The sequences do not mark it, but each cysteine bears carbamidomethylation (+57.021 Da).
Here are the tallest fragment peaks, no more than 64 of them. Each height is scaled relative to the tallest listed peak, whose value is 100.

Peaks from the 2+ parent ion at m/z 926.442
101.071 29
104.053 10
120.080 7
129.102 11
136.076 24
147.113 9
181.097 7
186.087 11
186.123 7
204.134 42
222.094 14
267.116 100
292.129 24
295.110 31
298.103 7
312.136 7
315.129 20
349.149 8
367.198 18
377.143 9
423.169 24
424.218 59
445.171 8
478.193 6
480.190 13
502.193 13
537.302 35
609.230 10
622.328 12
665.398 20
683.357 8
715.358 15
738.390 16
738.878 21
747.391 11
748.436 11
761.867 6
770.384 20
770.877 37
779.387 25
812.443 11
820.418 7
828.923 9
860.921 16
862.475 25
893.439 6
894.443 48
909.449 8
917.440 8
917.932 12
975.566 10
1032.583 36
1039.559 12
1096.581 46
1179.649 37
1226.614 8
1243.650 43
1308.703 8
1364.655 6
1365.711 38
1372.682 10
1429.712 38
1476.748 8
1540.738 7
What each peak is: 147.113 y1, 204.134 y2, 367.198 y3, 424.218 y4, 537.302 y5, 665.398 y6, 1039.559 y9, 1096.581 y10, 1243.650 y11, 622.328 y11 2+, 1372.682 y12, 1429.712 y13, 715.358 y13 2+, 779.387 y14 2+, 860.921 y15 2+, 295.110 b2, 423.169 b3, 480.190 b4, 609.230 b5, 129.102 y1-H2O, 186.123 y2-H2O, 748.436 y7-CH4SO, 862.475 y8-CH4SO, 909.449 y8-NH3, 975.566 y9-CH4SO, 1032.583 y10-CH4SO, 1179.649 y11-CH4SO, 1226.614 y11-NH3, 1308.703 y12-CH4SO, 1365.711 y13-CH4SO, 683.357 y13-CH4SO 2+, 1540.738 y14-NH3, 747.391 y14-CH4SO 2+, 770.384 y14-H2O 2+, 770.877 y14-NH3 2+, 828.923 y15-CH4SO 2+, 1364.655 b12-CH4SO, 267.116 a2, 894.443 p-CH4SO 2+, 917.440 p-H2O 2+, 917.932 p-NH3 2+, 186.087 QG internal, 292.129 YQ internal, 315.129 QGE internal, 349.149 YQG internal, 478.193 YQGE internal, 101.071 imm Q, 104.053 imm M, 120.080 imm F, 136.076 imm Y
Peptide: MYQGEFGLNM[+15.9949]KLGYGK, 99%
Modifications: oxidation on M10
Chemical formula: C83H126N20O24S2
Matched intensity: 89%
Bonds covered: 13 of 15
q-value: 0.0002
Measured neutral mass: 1850.869 Da
Order not shown by the fragments: L8-M10

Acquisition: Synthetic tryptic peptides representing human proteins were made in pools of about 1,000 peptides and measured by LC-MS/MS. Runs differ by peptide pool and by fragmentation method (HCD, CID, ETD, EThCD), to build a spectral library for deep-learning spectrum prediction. Experimental condition: run type: standard; material: synthetic tryptic peptide pool. Mass spectrometer: Orbitrap Fusion ETD. Fragmentation method: HCD. Material: synthetic peptides.